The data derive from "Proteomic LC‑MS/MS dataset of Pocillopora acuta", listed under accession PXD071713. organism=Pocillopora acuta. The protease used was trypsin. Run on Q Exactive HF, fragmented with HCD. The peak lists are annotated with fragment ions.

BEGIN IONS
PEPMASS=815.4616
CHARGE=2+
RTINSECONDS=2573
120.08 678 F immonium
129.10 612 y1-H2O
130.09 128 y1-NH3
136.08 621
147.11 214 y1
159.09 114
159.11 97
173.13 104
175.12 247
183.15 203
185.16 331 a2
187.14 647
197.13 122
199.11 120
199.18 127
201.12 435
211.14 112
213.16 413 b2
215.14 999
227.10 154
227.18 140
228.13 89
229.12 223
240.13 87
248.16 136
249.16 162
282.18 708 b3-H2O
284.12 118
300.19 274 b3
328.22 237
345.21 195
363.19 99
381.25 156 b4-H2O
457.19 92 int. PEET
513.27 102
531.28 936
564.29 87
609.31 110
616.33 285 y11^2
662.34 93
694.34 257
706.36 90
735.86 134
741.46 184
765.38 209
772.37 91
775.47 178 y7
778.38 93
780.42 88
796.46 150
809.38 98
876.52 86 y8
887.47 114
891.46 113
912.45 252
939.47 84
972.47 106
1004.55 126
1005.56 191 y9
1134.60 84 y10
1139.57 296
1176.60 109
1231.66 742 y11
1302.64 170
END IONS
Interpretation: VLSVPEETPFTAVLK
Estimated confidence: 99%
Modified residues: none; Mass error: +3.8 ppm; Matched intensity: 35%; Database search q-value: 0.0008; Residues the ladder does not order: V1-L2, P9-L14